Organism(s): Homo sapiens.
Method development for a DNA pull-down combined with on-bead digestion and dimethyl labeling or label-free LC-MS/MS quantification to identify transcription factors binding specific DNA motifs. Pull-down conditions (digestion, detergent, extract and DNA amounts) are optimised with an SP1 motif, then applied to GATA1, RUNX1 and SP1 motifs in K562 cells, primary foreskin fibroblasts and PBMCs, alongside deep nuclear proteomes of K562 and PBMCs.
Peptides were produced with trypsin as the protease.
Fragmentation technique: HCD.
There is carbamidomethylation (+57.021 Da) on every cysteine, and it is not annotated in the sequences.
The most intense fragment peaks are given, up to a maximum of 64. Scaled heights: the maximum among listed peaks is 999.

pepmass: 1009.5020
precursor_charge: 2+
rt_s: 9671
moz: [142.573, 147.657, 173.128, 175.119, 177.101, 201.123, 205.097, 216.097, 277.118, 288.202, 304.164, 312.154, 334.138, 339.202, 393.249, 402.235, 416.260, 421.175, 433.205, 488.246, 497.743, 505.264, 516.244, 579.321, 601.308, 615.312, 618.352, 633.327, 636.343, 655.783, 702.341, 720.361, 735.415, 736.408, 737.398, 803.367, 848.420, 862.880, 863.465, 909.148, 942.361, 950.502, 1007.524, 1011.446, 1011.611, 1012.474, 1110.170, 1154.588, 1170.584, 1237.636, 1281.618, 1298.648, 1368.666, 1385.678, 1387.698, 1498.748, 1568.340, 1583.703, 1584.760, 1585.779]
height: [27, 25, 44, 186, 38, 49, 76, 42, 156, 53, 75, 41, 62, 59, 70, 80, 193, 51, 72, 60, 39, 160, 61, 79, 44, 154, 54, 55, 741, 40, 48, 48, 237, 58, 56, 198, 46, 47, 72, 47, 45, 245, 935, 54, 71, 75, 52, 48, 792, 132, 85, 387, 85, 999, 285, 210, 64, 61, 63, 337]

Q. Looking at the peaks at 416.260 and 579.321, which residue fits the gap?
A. The spacing of 163.061 matches tyrosine (Y), whose residue mass is 163.063.

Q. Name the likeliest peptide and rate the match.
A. VGFESLSQYGSQVGYQIR
How sure: 99%
Alternative assignments: none close

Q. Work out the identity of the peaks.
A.
1385.678,y12
1007.524,y9
1170.584,y10
636.343,y5
1298.648,y11
1585.779,y14
950.502,y8
735.415,y6
1498.748,y13
416.260,y3
175.119,y1
277.118,internal FE
615.312,b6-H2O
1281.618,y11-NH3
1368.666,y12-NH3
579.321,y4
205.097,internal GF
304.164,b3
863.465,y7
433.205,b4
334.138,internal GFE
633.327,b6
288.202,y2
201.123,internal SL
702.341,b7-H2O
720.361,b7
848.420,b8
173.128,internal SL-CO
216.097,internal SQ
177.101,internal GF-CO

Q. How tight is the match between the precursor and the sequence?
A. m/z calculated: 1009.5025. Resulting error: -0.5 ppm.

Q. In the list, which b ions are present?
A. b3, b4, b6, b7 and b8.